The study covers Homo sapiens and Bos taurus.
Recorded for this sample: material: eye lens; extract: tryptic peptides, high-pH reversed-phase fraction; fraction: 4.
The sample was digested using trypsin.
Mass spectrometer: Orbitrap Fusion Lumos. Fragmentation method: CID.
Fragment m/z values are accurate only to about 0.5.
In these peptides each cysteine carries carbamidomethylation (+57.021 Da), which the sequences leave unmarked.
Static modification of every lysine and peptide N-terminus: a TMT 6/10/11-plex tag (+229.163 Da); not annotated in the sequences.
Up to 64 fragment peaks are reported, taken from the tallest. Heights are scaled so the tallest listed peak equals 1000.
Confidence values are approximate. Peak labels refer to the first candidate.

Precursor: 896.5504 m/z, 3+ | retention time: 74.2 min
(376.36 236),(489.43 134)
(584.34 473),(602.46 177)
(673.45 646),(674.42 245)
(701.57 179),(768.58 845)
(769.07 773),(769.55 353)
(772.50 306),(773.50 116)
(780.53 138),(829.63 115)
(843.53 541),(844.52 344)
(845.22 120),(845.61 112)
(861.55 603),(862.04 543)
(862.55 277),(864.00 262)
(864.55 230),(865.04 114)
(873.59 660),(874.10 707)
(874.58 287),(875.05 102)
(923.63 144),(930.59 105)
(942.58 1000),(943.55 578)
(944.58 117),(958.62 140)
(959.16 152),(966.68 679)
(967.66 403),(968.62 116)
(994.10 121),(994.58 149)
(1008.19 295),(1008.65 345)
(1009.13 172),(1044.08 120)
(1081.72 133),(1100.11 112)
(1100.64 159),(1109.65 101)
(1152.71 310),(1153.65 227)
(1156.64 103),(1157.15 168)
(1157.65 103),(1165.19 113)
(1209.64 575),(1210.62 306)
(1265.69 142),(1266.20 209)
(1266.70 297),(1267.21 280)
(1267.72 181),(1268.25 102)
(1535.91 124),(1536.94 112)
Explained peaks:
376.36	y1 +K
489.43	y2 +I
602.46	y3 +L
701.57	y4 +V
829.63	y5 +Q
966.68	y6 +H
1081.72	y7 +D
1535.91	y9 +PK
768.58	y9 2+
873.59	y11 2+ +PI
958.62	y13 2+ +AV
1008.19	y14 2+ +V
1109.65	y16 2+ +SD
673.45	b4
772.50	b5 +V
843.53	b6 +A
942.58	b7 +V
1152.71	b9 +PI
861.55	b12 2+ +PKD
994.10	b14 2+ +HQ
1044.08	b15 2+ +V
1157.15	b17 2+ +LI
864.55	y11-H2O 2+
674.42	b4 isotope
773.50	b5 isotope
844.52	b6 isotope
943.55	b7 isotope
967.66	y6 isotope
1153.65	b9 isotope
1536.94	y9 isotope
Candidates:
  LQSDVAVPIPKDHQVLIK	near certain, 99%
Mods: only the fixed ones | Chemical formula: C115[13C]12H214N27[15N]3O32 | Error: -2.2 ppm | Matched intensity: 55% | Protein match: Zeta-crystallin (CRYZ, O97764) | Residues: 24-41 | Taxon: Bos taurus | Measured neutral mass: 2686.629 Da | Residues the ladder does not order: L1-Q2, S3-D4, P8-I9, P10-K11